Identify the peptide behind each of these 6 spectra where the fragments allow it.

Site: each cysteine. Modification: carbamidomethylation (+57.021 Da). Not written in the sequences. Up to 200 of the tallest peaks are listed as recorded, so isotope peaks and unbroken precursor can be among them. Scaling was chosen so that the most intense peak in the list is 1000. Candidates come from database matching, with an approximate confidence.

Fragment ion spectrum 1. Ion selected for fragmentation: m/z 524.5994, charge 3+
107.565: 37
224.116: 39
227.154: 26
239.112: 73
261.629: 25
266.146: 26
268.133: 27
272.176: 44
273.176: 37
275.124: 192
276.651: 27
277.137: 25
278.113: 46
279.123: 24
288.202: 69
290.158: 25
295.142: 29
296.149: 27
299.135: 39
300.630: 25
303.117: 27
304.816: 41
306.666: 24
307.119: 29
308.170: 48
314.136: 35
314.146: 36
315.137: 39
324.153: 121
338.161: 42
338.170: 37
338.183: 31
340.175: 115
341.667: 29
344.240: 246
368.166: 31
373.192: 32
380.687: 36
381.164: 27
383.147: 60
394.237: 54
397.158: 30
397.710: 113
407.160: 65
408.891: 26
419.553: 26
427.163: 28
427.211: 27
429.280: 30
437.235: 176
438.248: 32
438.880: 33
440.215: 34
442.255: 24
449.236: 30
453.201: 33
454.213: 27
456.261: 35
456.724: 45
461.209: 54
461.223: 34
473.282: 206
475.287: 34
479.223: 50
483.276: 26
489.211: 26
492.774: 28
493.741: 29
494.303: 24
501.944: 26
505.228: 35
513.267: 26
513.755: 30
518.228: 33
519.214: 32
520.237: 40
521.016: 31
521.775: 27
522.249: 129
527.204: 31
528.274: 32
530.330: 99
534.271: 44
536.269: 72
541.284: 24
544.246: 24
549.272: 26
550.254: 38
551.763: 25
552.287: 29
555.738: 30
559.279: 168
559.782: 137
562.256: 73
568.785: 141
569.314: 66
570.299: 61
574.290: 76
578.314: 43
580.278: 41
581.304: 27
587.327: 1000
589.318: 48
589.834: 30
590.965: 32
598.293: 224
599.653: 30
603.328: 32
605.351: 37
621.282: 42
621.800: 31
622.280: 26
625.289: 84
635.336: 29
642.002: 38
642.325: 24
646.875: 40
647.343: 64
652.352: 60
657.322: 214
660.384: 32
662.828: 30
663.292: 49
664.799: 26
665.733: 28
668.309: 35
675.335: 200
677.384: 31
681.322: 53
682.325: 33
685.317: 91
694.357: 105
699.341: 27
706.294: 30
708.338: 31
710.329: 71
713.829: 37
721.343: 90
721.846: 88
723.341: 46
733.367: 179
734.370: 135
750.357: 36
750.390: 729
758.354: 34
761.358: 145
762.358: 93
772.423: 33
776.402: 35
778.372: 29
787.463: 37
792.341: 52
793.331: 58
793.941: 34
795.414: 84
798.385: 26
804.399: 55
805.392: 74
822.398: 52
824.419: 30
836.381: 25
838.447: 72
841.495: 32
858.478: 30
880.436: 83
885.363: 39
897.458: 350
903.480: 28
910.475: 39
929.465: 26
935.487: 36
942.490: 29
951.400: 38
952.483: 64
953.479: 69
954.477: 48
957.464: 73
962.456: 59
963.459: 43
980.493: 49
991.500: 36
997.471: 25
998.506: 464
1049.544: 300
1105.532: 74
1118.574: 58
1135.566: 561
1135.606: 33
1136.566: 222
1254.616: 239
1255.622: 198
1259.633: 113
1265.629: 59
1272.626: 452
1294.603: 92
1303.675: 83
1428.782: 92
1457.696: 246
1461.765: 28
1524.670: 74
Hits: not identified

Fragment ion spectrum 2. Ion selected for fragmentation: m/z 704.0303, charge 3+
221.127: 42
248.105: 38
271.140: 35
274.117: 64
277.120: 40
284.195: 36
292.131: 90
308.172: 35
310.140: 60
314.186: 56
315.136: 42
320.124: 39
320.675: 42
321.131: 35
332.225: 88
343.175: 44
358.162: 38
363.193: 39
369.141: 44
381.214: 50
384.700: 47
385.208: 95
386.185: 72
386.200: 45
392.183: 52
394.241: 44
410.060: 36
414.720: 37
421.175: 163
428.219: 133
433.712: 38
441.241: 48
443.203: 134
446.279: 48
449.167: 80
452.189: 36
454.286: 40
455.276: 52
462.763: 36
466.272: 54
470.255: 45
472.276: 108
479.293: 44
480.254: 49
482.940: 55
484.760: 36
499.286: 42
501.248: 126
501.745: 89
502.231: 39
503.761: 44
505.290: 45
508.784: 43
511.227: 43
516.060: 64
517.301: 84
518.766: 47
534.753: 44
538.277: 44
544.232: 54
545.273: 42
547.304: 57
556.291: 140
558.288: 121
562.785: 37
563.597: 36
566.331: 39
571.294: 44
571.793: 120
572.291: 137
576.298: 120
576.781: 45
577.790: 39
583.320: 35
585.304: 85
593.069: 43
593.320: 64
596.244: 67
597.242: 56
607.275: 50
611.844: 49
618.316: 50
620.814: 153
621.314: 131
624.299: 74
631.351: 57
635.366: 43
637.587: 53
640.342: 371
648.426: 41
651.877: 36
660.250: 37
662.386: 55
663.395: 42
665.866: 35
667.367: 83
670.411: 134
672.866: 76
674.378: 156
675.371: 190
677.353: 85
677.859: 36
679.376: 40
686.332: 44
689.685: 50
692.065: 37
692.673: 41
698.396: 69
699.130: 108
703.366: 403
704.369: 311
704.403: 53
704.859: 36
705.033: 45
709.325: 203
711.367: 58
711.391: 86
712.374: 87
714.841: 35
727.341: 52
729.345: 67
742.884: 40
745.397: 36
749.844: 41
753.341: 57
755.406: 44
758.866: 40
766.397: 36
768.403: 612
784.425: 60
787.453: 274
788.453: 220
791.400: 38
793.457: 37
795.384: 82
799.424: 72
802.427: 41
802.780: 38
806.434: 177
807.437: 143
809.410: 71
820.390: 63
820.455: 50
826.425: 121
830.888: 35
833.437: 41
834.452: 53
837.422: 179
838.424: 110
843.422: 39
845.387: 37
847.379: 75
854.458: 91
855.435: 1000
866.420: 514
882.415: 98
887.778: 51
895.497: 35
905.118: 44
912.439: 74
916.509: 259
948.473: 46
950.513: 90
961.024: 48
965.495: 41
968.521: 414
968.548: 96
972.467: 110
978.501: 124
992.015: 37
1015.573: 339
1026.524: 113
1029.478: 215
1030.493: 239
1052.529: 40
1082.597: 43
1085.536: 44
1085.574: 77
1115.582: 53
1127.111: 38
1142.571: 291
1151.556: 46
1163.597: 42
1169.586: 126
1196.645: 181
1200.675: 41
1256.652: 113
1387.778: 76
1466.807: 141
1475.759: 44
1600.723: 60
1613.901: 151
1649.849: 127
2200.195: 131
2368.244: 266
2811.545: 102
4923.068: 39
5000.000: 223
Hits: not identified

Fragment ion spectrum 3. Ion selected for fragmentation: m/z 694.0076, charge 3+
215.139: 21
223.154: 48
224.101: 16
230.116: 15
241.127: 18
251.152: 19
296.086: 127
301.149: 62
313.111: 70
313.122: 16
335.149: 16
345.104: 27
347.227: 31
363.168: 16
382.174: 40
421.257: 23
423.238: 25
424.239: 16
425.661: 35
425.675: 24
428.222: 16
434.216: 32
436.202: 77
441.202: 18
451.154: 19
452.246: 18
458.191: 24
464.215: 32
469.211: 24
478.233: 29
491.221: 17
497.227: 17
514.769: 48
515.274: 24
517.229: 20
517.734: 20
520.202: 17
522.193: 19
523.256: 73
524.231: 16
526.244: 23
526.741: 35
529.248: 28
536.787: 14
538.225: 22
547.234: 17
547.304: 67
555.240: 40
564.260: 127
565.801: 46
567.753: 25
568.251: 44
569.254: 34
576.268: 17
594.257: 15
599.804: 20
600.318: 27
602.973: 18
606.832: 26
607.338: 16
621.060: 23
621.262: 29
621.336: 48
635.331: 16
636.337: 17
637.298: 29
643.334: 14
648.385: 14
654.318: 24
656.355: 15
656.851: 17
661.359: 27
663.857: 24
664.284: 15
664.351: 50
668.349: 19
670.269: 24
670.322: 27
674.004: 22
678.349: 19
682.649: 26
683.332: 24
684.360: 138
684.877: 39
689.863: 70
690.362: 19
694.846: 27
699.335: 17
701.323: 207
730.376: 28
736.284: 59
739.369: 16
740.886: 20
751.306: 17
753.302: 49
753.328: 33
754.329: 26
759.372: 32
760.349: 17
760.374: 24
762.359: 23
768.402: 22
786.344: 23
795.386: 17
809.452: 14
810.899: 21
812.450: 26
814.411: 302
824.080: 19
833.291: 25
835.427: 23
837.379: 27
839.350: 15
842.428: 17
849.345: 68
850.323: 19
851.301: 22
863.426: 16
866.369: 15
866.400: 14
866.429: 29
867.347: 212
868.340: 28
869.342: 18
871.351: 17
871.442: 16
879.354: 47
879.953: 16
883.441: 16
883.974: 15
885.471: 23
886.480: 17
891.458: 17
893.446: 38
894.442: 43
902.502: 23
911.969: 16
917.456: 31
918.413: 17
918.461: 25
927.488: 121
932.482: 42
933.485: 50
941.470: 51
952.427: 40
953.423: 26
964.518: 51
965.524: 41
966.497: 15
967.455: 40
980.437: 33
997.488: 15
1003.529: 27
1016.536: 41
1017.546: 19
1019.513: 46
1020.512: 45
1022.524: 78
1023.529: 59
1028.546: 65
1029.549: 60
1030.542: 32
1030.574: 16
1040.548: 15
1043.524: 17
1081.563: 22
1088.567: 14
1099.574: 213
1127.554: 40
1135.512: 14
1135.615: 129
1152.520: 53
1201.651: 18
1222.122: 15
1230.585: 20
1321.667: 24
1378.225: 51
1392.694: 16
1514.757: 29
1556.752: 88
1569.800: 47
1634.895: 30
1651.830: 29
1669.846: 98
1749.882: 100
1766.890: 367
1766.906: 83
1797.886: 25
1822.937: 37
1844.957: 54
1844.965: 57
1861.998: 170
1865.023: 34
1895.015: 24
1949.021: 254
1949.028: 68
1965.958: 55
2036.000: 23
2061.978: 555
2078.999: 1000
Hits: unassigned

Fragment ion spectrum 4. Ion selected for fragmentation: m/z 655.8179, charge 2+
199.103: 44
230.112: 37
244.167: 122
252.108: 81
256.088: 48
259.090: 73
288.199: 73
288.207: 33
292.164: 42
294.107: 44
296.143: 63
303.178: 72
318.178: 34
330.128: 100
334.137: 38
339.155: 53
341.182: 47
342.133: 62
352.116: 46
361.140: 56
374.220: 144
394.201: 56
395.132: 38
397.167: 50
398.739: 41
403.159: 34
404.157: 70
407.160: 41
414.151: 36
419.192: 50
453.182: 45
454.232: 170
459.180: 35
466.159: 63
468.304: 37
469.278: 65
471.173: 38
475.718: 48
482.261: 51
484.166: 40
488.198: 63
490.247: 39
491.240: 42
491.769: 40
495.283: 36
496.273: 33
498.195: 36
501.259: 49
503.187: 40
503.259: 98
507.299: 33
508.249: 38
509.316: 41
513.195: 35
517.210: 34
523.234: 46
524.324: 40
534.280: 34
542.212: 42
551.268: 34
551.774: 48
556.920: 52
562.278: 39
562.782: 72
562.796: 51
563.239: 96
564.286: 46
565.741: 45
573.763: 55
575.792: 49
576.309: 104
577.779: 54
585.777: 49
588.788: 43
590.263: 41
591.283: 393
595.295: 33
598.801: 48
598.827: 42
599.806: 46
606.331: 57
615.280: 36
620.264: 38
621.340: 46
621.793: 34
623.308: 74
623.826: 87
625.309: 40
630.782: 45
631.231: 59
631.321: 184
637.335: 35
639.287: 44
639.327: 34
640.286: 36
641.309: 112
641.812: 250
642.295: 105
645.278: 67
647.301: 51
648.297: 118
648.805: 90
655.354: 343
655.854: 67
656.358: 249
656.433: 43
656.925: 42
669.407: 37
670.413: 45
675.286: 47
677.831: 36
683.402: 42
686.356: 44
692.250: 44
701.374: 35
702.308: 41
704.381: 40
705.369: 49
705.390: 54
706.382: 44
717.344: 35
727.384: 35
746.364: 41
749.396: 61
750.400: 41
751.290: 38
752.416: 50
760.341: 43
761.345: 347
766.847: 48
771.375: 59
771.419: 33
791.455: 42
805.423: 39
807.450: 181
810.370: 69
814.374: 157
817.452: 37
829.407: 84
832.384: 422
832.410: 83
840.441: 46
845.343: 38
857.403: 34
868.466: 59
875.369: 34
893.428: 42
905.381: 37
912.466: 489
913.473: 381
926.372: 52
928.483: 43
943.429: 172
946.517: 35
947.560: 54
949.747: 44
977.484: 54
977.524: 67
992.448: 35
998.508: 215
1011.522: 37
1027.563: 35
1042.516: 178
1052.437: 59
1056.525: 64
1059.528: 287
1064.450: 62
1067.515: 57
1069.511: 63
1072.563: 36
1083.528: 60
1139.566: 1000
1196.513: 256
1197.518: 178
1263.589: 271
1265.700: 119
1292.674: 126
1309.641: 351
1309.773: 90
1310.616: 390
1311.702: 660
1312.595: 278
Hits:
- NHFYQFGEIR (90%)
Annotation:
mz,ion
288.199,y2+
621.340,y5+
749.396,y6+
912.466,y7+
1059.528,y8+
598.801,y9++
252.108,b2+
419.192,b6++
1042.516,y8-NH3+
647.301,prec-NH3++
750.400,y6+ M+1
913.473,y7+ M+1

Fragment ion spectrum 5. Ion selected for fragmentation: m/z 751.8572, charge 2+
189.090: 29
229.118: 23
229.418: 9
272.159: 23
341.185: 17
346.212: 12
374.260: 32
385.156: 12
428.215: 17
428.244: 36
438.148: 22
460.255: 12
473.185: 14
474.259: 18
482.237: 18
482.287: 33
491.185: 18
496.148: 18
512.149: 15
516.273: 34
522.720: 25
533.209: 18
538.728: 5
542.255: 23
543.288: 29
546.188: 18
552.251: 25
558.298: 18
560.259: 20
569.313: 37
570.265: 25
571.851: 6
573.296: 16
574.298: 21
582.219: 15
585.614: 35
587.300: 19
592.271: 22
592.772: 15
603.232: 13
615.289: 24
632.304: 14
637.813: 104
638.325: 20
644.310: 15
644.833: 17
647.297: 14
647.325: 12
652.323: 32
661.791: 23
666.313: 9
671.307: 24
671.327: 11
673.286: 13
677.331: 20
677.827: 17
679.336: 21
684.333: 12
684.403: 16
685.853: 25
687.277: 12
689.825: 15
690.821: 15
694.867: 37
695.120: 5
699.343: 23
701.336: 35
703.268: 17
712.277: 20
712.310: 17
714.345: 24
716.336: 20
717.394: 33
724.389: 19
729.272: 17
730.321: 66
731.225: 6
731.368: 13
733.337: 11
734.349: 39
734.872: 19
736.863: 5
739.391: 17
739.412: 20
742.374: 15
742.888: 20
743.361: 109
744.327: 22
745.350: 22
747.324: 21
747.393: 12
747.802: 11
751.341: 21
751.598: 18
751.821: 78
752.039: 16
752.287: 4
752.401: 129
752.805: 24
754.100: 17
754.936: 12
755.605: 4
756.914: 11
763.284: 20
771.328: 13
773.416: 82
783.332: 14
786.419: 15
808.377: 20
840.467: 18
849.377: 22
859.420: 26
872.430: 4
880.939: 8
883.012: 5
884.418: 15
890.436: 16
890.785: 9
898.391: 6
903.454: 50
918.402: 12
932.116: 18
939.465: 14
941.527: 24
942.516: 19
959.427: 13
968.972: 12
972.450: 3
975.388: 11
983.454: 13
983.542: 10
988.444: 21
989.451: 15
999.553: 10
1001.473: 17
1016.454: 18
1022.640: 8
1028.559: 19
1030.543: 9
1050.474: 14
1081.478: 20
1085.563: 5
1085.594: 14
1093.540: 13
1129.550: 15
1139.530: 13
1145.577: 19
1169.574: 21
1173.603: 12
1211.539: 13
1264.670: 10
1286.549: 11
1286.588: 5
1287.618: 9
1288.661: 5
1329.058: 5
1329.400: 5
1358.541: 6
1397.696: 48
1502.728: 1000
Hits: no confident match

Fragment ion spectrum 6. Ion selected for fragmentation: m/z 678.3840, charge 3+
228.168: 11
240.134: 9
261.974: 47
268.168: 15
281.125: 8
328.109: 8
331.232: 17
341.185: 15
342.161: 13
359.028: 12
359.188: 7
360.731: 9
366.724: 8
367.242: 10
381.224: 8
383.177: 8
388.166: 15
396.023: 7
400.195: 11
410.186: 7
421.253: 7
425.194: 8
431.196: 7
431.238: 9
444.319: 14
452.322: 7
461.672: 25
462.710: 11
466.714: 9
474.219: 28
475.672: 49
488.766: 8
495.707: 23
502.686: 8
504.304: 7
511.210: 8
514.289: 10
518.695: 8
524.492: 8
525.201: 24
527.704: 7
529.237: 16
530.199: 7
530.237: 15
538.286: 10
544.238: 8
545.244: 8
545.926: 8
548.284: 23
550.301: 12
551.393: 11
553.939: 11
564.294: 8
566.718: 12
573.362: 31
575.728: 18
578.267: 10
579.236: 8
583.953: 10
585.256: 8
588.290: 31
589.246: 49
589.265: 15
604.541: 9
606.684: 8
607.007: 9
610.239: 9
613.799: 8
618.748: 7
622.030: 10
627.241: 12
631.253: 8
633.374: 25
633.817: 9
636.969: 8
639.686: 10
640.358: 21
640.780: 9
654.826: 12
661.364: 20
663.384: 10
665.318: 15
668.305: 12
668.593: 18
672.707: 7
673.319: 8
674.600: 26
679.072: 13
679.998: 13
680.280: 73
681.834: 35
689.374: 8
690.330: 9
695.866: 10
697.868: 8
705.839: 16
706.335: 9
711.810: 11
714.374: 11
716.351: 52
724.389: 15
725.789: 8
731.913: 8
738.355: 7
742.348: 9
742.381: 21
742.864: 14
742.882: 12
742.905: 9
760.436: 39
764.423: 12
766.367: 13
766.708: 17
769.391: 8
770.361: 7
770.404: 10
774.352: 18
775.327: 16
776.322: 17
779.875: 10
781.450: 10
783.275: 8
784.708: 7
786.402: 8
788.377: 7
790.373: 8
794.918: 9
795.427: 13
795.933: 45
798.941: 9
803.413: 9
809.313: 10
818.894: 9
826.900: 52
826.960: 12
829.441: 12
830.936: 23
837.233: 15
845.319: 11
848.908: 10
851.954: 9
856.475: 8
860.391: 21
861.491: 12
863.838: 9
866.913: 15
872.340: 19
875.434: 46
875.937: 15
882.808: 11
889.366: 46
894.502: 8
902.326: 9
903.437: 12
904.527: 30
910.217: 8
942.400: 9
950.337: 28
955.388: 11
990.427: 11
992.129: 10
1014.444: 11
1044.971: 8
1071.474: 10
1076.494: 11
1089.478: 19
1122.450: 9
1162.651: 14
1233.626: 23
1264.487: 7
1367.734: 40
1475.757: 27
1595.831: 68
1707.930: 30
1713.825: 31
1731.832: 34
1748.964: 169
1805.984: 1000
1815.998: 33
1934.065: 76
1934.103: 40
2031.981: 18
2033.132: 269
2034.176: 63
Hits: not identified

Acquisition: Derived from Mus musculus. Proteins interacting with YBX1 were immunoprecipitated from total lysate of mouse bone marrow myeloma cells using a YBX1 antibody and identified by mass spectrometry. Recorded for this sample: material: bone marrow myeloma cells; treatment: immunoprecipitation with anti-YBX1 antibody; extract: YBX1 immunoprecipitate, in-gel trypsin digest. Proteolysis was carried out with trypsin. The mass spectrometer used was Q Exactive HF, with CID as the fragmentation method.